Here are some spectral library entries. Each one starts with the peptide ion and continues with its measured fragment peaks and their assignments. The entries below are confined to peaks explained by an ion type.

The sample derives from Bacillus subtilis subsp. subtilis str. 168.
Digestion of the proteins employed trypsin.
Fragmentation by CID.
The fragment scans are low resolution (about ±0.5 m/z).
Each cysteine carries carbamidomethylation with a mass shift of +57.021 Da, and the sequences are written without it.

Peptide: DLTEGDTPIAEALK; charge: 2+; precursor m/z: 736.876
312.19	103	b3-H2O
330.20	106	b3
331.20	125	y3
441.29	179	b4-H2O
459.36	84	b4
460.36	121	y4
498.37	109	b5-H2O
516.31	151	b5
531.38	173	y5
572.42	81	y11²⁺
622.88	796	y12²⁺
631.38	112	b6
724.50	138	y7-NH3
725.42	83	y7-NH3 iso1
727.94	419	prec-H2O²⁺
741.56	98	y7
842.63	349	y8
924.40	97	b9-H2O
957.57	240	y9
1013.64	169	b10
1014.63	999	y10
1142.58	232	b11
1143.65	343	y11
1244.83	122	y12
Match confidence: very strong

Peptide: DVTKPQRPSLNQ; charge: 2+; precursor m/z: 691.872
261.19	13	y2
316.09	38	b3
426.25	27	b4-H2O
534.52	135	y9²⁺
558.30	81	y5
559.30	28	y5 iso1
584.80	119	y10²⁺
619.08	137	b11²⁺
634.55	175	y11²⁺
714.45	37	y6
922.56	112	b8
923.60	37	b8 iso1
939.62	999	y8
940.61	380	y8 iso1
1122.68	30	b10
Match confidence: very strong

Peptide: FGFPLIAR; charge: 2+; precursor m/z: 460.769
205.09	61	b2
285.28	104	y5²⁺
324.27	10	a3
352.18	294	b3
353.15	31	b3 iso1
358.89	320	y6²⁺
449.29	11	b4
451.72	39	prec-H2O²⁺
472.43	33	y4
562.32	14	b5
569.49	999	y5
570.46	183	y5 iso1
675.42	27	b6
716.54	103	y6
717.67	24	y6 iso1
755.55	134	y7-H2O
773.56	60	y7
774.62	15	y7 iso1
Match confidence: very strong

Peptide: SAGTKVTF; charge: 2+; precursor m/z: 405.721
120.12	34	imm F
131.05	103	a2
159.03	148	b2
166.07	121	y1
216.03	24	b3
267.15	47	y2
396.73	999	prec-H2O²⁺
544.33	76	b6
595.43	43	y5
627.46	38	b7-H2O
634.47	38	y6-H2O
645.45	217	b7
652.45	943	y6
Match confidence: very strong